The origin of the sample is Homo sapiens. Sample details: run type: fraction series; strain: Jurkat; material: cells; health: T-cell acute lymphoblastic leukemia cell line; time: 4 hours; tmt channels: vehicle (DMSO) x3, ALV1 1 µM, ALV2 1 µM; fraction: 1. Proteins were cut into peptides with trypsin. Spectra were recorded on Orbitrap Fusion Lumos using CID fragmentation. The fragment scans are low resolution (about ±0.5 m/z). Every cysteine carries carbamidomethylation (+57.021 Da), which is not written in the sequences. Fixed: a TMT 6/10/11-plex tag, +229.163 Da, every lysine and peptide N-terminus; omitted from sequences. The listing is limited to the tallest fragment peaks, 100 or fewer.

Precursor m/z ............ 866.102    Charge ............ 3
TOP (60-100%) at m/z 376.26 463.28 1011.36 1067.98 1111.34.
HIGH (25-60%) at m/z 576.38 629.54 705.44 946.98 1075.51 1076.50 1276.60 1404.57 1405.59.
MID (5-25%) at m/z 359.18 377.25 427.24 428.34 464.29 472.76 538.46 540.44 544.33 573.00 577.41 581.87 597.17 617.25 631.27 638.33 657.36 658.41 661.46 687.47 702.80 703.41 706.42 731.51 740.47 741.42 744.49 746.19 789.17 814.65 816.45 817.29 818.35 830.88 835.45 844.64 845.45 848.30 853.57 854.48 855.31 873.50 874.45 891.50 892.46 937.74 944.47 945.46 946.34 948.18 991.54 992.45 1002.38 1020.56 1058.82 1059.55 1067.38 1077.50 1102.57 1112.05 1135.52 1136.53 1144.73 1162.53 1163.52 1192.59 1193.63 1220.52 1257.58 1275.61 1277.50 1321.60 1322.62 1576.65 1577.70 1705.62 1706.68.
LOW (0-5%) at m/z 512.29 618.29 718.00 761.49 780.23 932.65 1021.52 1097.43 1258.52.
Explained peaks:
376.26: y1
463.28: y2
576.38: y3
705.44: y4
891.50: y5
1020.56: y6
1135.52: y7
1192.59: y8
1321.60: y9
661.46: y9^2
718.00: y10^2
761.49: y11^2
359.18: b1
544.33: b4
657.36: b5
744.49: b6
944.47: b8
472.76: b8^2
1075.51: b9
1162.53: b10
581.87: b10^2
1275.61: b11
638.33: b11^2
1404.57: b12
702.80: b12^2
731.51: b13^2
1576.65: b14
1705.62: b15
946.34: b16^2
1011.36: b17^2
1067.98: b18^2
1111.34: b19^2
687.47: y4-H2O
573.00: b10-H2O^2
1257.58: b11-H2O
629.54: b11-H2O^2
853.57: b15^2 or y13-H2O^2
873.50: b7 or y5-H2O
377.25: y1 iso1
464.29: y2 iso1
577.41: y3 iso1
658.41: b5 iso1
706.42: y4 iso1
892.46: y5 iso1
1076.50: b9 iso1
1136.53: y7 iso1
1163.52: b10 iso1
1258.52: b11-H2O iso1
1276.60: b11 iso1
1405.59: b12 iso1
1577.70: b14 iso1
Leading candidate: EGGALSEAMSLEGDEWELSK - 0.99
Chemical formula: C106[13C]8H180N24[15N]2O40S
Theoretical neutral mass: 2595.2780 Da
From protein: Mitotic checkpoint serine/threonine-protein kinase BUB1 beta (BUB1B, O60566)
Residues: 7-26
Taxon: Homo sapiens
Order not fixed by the main ion series: G2-A4, E7-A8